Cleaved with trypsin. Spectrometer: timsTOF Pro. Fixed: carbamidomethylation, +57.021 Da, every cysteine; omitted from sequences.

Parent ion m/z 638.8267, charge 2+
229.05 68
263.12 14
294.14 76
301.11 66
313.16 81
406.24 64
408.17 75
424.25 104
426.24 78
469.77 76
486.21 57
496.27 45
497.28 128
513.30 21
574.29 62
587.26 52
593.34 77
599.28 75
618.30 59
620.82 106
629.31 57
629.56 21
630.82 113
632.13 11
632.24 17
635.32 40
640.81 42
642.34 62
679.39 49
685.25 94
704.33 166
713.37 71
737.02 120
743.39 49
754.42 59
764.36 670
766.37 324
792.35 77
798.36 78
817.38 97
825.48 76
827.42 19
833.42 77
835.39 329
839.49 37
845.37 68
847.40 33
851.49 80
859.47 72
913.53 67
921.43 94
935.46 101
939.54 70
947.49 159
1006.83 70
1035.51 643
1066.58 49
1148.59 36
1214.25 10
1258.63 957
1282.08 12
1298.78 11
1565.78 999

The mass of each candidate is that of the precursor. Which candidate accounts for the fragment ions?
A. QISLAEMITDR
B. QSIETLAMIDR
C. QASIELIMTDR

A, i.e. QISLAEMITDR.

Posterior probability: 99%
Fragment ions: 424.25 b4-H2O+ | 496.27 b5-NH3+ | 513.30 b5+ | 618.30 y5-NH3+ | 635.32 y5+ | 642.34 b6+ | 764.36 y6+ | 817.38 y7-H2O+ | 835.39 y7+ | 1035.51 y9+ | 1148.59 y10+